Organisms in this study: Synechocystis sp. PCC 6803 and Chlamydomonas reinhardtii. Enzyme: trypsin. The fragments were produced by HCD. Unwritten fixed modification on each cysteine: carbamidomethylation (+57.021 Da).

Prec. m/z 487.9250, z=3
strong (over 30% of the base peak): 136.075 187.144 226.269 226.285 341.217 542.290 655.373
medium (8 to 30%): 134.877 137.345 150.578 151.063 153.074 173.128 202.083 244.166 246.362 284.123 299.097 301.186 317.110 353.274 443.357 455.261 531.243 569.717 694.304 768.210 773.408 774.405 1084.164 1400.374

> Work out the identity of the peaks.
244.166 y2 +PK, 341.217 y3 +P, 455.261 y4 +N, 542.290 y5 +S, 655.373 y6 +L, 531.243 b5, 694.304 b6 +Y, 187.144 a2, 301.186 a3, 202.083 int NS, 299.097 int NSD-18, 317.110 int NSD, 136.075 imm(Y)

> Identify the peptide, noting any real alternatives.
{"TLNSDYILSNPPK": "99%"}

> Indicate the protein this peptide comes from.
Small ribosomal subunit protein uS2c (rps2, A0A218N8X3, Chlamydomonas reinhardtii), residues 610 to 622.

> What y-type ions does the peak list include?
y2, y3, y4, y5 and y6.